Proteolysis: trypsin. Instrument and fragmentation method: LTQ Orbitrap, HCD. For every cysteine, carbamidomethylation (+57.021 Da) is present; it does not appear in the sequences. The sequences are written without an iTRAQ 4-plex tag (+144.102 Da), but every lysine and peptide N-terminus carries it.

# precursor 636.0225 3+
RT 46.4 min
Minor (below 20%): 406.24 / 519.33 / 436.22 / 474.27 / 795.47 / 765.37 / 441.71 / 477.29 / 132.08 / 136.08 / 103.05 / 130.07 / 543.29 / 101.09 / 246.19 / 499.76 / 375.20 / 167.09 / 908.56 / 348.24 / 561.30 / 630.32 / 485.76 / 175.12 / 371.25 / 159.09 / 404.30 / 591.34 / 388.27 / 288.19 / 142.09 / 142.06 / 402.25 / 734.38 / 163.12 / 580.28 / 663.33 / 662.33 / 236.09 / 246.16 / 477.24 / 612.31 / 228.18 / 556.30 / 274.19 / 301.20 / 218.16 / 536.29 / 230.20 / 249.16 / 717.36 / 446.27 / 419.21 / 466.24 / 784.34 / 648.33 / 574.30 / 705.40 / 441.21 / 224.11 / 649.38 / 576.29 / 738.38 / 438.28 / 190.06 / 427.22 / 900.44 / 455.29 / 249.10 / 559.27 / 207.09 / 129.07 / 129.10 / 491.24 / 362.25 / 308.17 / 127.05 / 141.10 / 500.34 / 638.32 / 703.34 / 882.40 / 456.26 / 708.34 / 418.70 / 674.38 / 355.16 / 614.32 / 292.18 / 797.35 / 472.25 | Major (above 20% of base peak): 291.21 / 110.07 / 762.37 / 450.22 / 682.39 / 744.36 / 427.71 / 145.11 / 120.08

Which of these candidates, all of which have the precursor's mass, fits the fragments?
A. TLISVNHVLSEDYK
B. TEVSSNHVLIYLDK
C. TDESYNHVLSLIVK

Answer: B

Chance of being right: 99%
Interpreted peaks: 291.21 y1+; 406.24 y2+; 519.33 y3+; 682.39 y4+; 795.47 y5+; 908.56 y6+; 246.16 b1+; 375.20 b2+; 474.27 b3+; 561.30 b4+; 648.33 b5+; 762.37 b6+; 450.22 b7++; 499.76 b8++; 556.30 b9++; 274.19 y1-NH3+; 456.26 b3-H2O+; 543.29 b4-H2O+; 630.32 b5-H2O+; 744.36 b6-H2O+; 882.40 b7-NH3+; 441.21 b7-H2O++; 441.71 b7-NH3++; 491.24 b8-NH3++; 218.16 a1+; 446.27 a3+; 734.38 a6+; 110.07 imm. H; 136.08 imm. Y; 145.11 whole tag